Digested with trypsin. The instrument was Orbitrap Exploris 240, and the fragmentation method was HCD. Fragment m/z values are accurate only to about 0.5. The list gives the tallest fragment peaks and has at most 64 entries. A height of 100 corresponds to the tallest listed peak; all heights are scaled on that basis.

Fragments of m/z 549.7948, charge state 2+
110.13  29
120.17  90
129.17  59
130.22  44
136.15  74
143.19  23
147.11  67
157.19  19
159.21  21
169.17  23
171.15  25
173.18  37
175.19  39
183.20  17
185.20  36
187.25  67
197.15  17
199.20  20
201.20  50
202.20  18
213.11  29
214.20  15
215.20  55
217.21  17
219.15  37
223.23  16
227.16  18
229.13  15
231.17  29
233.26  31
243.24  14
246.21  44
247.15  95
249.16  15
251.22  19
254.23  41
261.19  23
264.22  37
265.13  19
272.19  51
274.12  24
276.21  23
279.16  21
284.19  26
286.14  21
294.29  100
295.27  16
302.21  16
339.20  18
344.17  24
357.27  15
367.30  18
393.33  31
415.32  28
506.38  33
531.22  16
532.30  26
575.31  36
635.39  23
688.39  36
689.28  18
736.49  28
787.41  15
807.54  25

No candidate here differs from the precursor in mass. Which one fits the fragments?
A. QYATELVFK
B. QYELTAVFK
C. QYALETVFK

Answer A: QYATELVFK.

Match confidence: 99%
Interpreted peaks: 147.11 [y1+ +K]; 294.29 [y2+ +F]; 393.33 [y3+ +V]; 506.38 [y4+ +L]; 635.39 [y5+ +E]; 736.49 [y6+ +T]; 807.54 [y7+ +A]; 129.17 [y1-H2O+]; 276.21 [y2-H2O+]; 274.12 [b2-H2O+]; 575.31 [b5-H2O+]; 688.39 [b6-H2O+]; 787.41 [b7-H2O+]; 264.22 [a2+]; 120.17 [immonium F]; 136.15 [immonium Y]; 689.28 [b6-H2O+ isotope]